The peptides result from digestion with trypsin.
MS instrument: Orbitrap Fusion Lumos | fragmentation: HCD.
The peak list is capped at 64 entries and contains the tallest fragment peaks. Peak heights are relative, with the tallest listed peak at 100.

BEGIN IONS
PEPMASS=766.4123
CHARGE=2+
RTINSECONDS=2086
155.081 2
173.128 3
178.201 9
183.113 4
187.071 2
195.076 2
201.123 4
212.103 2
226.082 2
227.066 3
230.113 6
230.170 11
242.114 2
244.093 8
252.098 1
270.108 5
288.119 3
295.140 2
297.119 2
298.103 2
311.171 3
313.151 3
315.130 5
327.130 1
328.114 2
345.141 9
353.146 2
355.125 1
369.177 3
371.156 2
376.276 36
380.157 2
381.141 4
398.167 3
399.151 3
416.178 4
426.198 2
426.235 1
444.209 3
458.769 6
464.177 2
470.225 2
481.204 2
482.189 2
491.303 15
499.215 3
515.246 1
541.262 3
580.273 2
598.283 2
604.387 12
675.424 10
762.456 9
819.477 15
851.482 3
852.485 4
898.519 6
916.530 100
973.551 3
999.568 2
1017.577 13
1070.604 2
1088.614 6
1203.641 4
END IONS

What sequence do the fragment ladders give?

The precursor ion (m/z 766.4123, charge 2+) has a neutral mass of 1530.810 Da.

y ions in order from the C-terminus, measured from water plus a proton (19.018):
y1 376.276: +357.258 = K(+229.16)
y2 491.303: +115.027 = D
y3 604.387: +113.084 = L/I
y4 675.424: +71.037 = A
y5 762.456: +87.032 = S
y6 819.477: +57.021 = G
y7 916.530: +97.053 = P
y8 1017.577: +101.047 = T
y9 1088.614: +71.037 = A
y10 1203.641: +115.027 = D
Subtracting the last y ion from MH+: 328.18 = a gap, left open

Here is the b series, read from the N-terminus and starting from a proton (1.007):
b2 201.123: +200.116 = a gap consistent with L/I + S, or T + V
b4 444.209: +243.086 = a gap consistent with D + Q, or E + N, or G + W
b5 515.246: +71.037 = A

b 201.123 plus y 1203.641 differs from the neutral mass plus two protons by 128.06 = Q

Putting the steps together: [200.116 Da]QDATPGSALDK[TMT6plex]. This is not a full sequence. Any L could be I.

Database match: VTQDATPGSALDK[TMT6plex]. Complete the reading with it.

VT weighs 200.116, for the gap of 200.116.
Calculated mass 1530.809 Da; observed 1530.810 Da.

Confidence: very strong
Annotated peaks: 916.530 is y7; 376.276 is y1; 819.477 is y6; 491.303 is y2; 1017.577 is y8; 604.387 is y3; 230.170 is intact tag; 675.424 is y4; 345.141 is int. TQD; 762.456 is y5; 244.093 is int. QD; 230.113 is int. TQ; 898.519 is y7-H2O; 458.769 is y7++; 1088.614 is y9; 270.108 is int. DAT-H2O; 315.130 is int. QDA; 1203.641 is y10; 416.178 is int. TQDA; 201.123 is b2; 183.113 is b2-H2O; 288.119 is int. DAT; 173.128 is a2; 444.209 is b4; 311.171 is b3-H2O; 313.151 is int. PGSA; 541.262 is int. PGSALD; 242.114 is int. PGS; 999.568 is y8-H2O; 155.081 is int. PG; 212.103 is int. TQ-H2O; 598.283 is b6-H2O; 187.071 is int. DA; 1070.604 is y9-H2O; 426.198 is b4-H2O; 426.235 is int. PGSAL; 515.246 is b5; 327.130 is int. TQD-H2O